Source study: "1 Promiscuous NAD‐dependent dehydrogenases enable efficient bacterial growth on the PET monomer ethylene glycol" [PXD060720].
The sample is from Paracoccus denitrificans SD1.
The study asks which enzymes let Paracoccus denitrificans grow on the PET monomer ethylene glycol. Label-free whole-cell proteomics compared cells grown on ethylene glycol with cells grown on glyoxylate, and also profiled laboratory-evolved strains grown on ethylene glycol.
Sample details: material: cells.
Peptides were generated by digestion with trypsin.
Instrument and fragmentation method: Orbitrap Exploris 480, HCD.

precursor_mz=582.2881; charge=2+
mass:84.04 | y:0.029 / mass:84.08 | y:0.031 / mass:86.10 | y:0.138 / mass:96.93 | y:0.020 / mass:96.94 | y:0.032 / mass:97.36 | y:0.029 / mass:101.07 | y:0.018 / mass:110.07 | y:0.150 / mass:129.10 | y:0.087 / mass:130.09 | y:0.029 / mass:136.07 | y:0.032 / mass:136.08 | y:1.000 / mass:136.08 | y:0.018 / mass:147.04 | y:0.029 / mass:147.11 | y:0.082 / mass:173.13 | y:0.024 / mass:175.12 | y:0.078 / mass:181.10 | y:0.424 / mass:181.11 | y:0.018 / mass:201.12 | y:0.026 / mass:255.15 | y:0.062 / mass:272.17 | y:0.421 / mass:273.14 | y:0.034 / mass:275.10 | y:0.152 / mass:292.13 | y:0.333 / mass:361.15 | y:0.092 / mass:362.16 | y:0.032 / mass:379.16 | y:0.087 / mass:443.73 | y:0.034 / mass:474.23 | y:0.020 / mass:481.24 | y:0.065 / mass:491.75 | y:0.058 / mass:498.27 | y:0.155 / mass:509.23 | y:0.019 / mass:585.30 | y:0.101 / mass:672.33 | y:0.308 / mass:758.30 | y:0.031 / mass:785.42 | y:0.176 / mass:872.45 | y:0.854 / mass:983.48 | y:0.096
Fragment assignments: immonium E-H2O = 84.04 | immonium L/I = 86.10 | immonium Q = 101.07 | immonium Y = 136.08 | SL-CO internal = 173.13 | y(1) = 175.12 | SL internal = 201.12 | y(2)-NH3 = 255.15 | y(2) = 272.17 | b(2)-NH3 = 275.10 | b(2) = 292.13 | b(3)-H2O = 361.15 | b(3) = 379.16 | b(4)-H2O = 474.23 | y(4)-NH3 = 481.24 | y(9)-H2O 2+ = 491.75 | y(4) = 498.27 | y(5) = 585.30 | y(6) = 672.33 | y(7) = 785.42 | y(8) = 872.45 | y(9)-NH3 = 983.48
Proposed peptide: YQSLSSPEPR
Estimated confidence: 99%
Other candidates: none in contention
PTMs: none
Chemical formula: C50H78N14O18
Monoisotopic mass: 1162.5619 Da
Mass error: -0.2 ppm
Explained intensity: 79%
Precursor neutral mass: 1162.562 Da
Order not fixed by the main ion series: Y1-Q2, P7-E8